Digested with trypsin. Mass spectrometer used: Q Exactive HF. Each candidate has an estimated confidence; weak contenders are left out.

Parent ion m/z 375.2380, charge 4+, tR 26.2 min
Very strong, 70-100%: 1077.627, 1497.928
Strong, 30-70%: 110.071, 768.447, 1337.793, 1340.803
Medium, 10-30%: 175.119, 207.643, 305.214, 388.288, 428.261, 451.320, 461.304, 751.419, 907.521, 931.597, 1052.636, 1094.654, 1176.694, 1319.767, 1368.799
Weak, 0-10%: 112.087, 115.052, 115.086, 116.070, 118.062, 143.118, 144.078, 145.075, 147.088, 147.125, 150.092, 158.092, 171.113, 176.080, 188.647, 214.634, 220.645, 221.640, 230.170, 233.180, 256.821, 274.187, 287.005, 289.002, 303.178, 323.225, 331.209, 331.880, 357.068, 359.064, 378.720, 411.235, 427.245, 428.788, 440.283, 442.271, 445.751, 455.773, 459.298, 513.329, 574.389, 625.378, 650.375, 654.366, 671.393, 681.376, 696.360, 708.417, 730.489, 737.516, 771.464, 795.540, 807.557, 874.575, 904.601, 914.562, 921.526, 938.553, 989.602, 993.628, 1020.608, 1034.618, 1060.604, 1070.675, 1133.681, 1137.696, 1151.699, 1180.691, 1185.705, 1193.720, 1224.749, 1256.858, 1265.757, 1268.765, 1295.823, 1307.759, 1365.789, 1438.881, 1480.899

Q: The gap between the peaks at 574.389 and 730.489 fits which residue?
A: With a residue mass of 156.101, arginine (R) matches the gap of 156.100.

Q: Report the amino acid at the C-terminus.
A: It is arginine (R).

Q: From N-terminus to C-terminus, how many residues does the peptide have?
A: Residues: 11.

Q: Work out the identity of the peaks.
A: 175.119: y1, 274.187: y2, 331.209: y3, 428.261: y4, 214.634: y4^2, 671.393: y6, 768.447: y7, 256.821: y7^3, 1094.654: y10, 461.304: b2, 574.389: b3, 730.489: b4, 1070.675: b7, 1224.749: b9, 158.092: y1-NH3, 411.235: y4-NH3, 654.366: y6-NH3, 751.419: y7-NH3, 907.521: y8-NH3, 1020.608: y9-NH3, 1077.627: y10-NH3, 1497.928: parent, 112.087: Imm-R-NH3, 305.214: intact tag

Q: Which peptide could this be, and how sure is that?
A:
1. (tmtpro)-VGLRPSRPGVR [very strong, 99%]